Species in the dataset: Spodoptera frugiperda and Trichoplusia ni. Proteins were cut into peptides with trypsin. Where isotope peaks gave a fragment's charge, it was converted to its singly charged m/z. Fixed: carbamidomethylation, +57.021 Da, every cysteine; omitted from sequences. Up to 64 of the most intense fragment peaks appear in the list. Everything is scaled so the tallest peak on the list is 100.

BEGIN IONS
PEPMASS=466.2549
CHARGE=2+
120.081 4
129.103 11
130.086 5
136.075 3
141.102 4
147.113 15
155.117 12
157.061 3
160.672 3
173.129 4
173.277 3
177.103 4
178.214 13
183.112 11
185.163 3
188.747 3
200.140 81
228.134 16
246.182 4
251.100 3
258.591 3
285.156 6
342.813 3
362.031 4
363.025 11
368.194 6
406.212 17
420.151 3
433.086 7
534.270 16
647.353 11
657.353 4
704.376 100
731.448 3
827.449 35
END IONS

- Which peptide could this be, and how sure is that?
  NLGIQCVK
Confidence in the match: high

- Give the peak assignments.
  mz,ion
129.103,y1-H2O
130.086,y1-NH3
147.113,y1
200.140,a2
228.134,b2
246.182,y2
285.156,b3
406.212,y3
534.270,y4
647.353,y5
704.376,y6

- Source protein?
  Embryonic polarity protein dorsal isoform X1 (LOC118265023, A0A9R0EBT1, Spodoptera frugiperda), residues 154 to 161 (not unique: other genes encoding it, 3).